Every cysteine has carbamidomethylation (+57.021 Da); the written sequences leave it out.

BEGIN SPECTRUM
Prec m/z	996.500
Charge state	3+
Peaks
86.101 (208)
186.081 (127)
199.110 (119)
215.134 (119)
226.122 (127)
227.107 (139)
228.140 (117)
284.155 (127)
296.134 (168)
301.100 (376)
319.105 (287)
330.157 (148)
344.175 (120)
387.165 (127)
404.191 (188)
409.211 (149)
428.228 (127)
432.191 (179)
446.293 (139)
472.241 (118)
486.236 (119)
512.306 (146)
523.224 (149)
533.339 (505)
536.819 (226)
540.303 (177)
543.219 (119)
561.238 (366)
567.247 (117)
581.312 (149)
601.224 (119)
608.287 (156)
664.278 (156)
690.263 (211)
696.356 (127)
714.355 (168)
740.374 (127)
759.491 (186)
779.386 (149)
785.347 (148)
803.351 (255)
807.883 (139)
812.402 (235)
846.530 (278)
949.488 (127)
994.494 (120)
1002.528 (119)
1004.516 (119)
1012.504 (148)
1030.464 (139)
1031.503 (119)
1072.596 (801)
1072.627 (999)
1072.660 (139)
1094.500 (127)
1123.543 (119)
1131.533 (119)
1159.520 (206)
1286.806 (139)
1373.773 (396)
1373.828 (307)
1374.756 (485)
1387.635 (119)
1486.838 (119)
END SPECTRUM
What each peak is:
ion	m/z
b3-H2O	301.100
b3	319.105
b4	432.191
y4	446.293
y5	533.339
y10^2	536.819
internal PESLL	540.303
b5-H2O	543.219
b5	561.238
b6	690.263
y7	759.491
b7-H2O	785.347
b7	803.351
y8	846.530
y10	1072.627
a10	1131.533
b10	1159.520
y13	1373.773
b12	1387.635
Putative IDs:
  CSALEELNLENNNISTLPESLLSSLVK: firm
Calculated monoisotopic mass: 2986.5169 Da
Bond coverage: 13 of 26
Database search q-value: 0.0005
Organism: Homo sapiens
Measured neutral mass: 2986.478 Da
Order taken from the database: C1-A3, N8-E10, N13-I14, S15-L17, P18-E19, S24-K27

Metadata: The analysed material came from Homo sapiens. One-shot shotgun proteome profiling of a human induced pluripotent stem cell line without prefractionation, using a long monolithic silica C18 capillary column and a long gradient. Measurements were made in triplicate to build a customised protein database. Sample details: strain: 201B7 induced pluripotent stem cell line (passage 32); material: cell lysate tryptic digest. The protease here was trypsin. Note that the instrument was TripleTOF 5600.